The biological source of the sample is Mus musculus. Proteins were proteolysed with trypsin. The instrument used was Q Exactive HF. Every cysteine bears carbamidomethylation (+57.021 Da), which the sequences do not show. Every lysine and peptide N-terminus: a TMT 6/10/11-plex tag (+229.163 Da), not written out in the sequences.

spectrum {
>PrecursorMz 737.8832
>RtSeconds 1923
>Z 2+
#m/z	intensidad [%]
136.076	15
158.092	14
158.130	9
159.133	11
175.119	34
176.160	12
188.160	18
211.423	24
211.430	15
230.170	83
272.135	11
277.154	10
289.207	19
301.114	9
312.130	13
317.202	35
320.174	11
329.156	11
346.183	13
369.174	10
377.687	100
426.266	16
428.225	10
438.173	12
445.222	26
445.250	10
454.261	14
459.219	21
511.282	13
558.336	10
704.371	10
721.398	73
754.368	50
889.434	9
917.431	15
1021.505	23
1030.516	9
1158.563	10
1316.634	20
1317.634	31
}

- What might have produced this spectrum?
  SHGQDYLVGNR
Confidence in the match: almost certain, 99%
Lower-ranked matches: none found

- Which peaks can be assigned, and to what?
  377.687 b5++
230.170 whole tag
721.398 y6
754.368 b5
317.202 b1
175.119 y1
1021.505 y9
459.219 b6++
289.207 a1
426.266 a2
917.431 b6
136.076 immonium Y
454.261 b2
158.092 y1-NH3
511.282 b3
346.183 y3
438.173 internal HGQD
272.135 y2-NH3
329.156 y3-NH3
428.225 y4-NH3
558.336 y5
277.154 internal YL
445.250 y4
369.174 b5-NH3++
1158.563 y10
704.371 y6-NH3
889.434 a6
1030.516 b7
301.114 internal GQD

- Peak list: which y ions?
  y1, y3, y4, y5, y6, y9 and y10.

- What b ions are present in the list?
  b1, b2, b3, b5, b6 and b7.

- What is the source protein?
  Glutathione S-transferase A1 (Gsta1, P13745), residues 142 to 152 (not unique: other genes encoding it, 3).

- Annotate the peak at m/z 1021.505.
  m/z 1021.505 = y9; the last 9 residues (GQDYLVGNR), charge 1+.